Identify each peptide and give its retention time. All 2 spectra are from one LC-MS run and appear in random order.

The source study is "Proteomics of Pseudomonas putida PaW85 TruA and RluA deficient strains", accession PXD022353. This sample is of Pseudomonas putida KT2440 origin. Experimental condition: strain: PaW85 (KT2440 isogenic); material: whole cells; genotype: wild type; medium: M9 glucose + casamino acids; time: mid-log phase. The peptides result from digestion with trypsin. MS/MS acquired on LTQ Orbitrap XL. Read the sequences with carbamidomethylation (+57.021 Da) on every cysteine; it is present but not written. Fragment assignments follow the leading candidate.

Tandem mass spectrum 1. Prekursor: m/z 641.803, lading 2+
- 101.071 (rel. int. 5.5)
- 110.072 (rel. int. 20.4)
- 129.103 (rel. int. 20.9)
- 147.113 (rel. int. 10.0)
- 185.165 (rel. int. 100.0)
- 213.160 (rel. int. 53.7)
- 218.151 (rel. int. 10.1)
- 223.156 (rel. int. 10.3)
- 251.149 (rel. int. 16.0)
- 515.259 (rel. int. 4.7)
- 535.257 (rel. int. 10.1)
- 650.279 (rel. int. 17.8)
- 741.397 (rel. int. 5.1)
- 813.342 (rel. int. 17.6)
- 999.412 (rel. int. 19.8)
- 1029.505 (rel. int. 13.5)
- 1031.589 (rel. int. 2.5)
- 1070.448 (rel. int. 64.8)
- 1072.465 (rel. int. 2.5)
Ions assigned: 129.103 -> y_1-H2O; 147.113 -> y_1; 185.165 -> a_2; 213.160 -> b_2; 218.151 -> y_2; 535.257 -> y_5; 650.279 -> y_6; 813.342 -> y_7; 999.412 -> y_9; 1070.448 -> y_10
Possible identities:
1) IVAGEYN(deam)GEMAK: 0.98
Retention time: 72.4 min

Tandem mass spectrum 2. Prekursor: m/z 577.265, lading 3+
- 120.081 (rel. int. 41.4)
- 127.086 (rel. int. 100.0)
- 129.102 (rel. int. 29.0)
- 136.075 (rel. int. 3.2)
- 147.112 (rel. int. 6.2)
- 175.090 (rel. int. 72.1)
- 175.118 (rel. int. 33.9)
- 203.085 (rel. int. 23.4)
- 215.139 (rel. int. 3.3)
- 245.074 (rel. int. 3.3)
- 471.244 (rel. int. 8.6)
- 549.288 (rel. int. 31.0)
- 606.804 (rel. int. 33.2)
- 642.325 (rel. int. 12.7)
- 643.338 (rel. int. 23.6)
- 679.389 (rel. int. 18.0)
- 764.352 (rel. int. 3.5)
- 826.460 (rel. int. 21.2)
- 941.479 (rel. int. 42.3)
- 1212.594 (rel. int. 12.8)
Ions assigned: 120.081 -> immonium F; 175.090 -> a_2; 175.118 -> y_1; 203.085 -> b_2; 245.074 -> internal ED; 471.244 -> y_7^2; 549.288 -> y_9^2; 606.804 -> y_10^2; 642.325 -> y_11^2; 679.389 -> y_5; 764.352 -> y_13^2; 826.460 -> y_6; 941.479 -> y_7; 1212.594 -> y_10
Possible identities:
1) AMEDAN(deam)GVDFTQFKR: 0.99
Retention time: 123.6 min